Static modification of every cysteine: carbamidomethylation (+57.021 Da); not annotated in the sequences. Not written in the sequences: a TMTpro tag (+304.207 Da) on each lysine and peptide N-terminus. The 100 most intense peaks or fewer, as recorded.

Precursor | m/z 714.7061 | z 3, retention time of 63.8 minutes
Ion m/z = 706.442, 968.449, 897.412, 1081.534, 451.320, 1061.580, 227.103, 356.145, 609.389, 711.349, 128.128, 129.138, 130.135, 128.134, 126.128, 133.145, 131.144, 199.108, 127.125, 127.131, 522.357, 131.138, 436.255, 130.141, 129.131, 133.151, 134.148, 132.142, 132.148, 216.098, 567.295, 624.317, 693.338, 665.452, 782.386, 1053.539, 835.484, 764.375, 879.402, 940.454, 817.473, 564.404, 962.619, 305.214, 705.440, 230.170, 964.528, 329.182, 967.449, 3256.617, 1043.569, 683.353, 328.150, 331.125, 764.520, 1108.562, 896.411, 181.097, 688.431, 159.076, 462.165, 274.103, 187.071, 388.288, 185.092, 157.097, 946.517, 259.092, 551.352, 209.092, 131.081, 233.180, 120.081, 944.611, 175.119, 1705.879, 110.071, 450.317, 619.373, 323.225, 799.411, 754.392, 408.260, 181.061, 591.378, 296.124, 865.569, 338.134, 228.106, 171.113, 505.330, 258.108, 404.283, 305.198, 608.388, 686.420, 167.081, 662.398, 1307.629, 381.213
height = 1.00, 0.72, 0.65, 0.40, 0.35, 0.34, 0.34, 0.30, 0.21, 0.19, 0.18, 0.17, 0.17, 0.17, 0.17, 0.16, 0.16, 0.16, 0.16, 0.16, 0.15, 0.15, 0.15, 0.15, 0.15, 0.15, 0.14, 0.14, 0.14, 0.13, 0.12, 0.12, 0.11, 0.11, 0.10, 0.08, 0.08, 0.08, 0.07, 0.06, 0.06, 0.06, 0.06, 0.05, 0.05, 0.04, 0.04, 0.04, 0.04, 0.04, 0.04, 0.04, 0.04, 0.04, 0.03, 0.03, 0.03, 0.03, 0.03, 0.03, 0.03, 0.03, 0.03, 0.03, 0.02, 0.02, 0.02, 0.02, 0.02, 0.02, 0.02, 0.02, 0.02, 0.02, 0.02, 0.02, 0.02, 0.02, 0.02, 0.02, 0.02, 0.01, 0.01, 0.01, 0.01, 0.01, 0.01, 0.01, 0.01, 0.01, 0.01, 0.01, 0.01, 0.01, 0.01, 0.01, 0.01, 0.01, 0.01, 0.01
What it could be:
1. MMGSADALPEEPSAK - 99%
Calculated mass: 2141.0994 Da | Precursor error: -1.4 ppm | Share of listed intensity explained: 90% | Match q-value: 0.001 | Protein match: Ubiquitin carboxyl-terminal hydrolase (Usp14, Q5U2N2) | Organism: Rattus norvegicus
Peak labels: 126.128 is reporter ion | 127.125 is reporter ion | 127.131 is reporter ion | 128.128 is reporter ion | 128.134 is reporter ion | 129.131 is reporter ion | 129.138 is reporter ion | 130.135 is reporter ion | 130.141 is reporter ion | 131.081 is int SA-CO | 131.138 is reporter ion | 131.144 is reporter ion | 132.142 is reporter ion | 132.148 is reporter ion | 133.145 is reporter ion | 133.151 is reporter ion | 134.148 is reporter ion | 157.097 is int PS-CO | 159.076 is int SA | 167.081 is int PS-H2O | 185.092 is int PS | 187.071 is int AD | 199.108 is int PE-CO | 209.092 is int PE-H2O | 216.098 is int GSA | 227.103 is int PE | 228.106 is int PE isotope | 258.108 is int ADA | 259.092 is int EE | 274.103 is int SAD | 305.198 is y3 2+ | 305.214 is whole tag | 331.125 is int GSAD | 338.134 is int PEE-H2O | 356.145 is int PEE | 408.260 is a1 | 436.255 is b1 | 451.320 is y1 | 505.330 is y2-NH3 | 522.357 is y2 | 567.295 is b2 | 591.378 is y3-H2O | 609.389 is y3 | 624.317 is b3 | 683.353 is a4 | 688.431 is y4-H2O | 693.338 is b4-H2O | 706.442 is y4 | 711.349 is b4 | 754.392 is a5 | 764.375 is b5-H2O | 782.386 is b5 | 817.473 is y5-H2O | 835.484 is y5 | 879.402 is b6-H2O | 897.412 is b6 | 940.454 is a7 | 946.517 is y6-H2O | 964.528 is y6 | 968.449 is b7 | 1043.569 is y7-H2O | 1053.539 is a8 | 1061.580 is y7 | 1081.534 is b8 | 1307.629 is b10

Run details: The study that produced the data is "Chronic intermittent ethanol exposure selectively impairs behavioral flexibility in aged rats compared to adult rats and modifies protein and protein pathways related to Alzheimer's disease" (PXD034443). Sample organism: Rattus norvegicus. Conditions of this sample: material: hippocampus; time: young adult (8 weeks old at start); tmt mix: ethanol gavage and water gavage rats; fraction: 21. Digest: trypsin. Recorded on Q Exactive HF.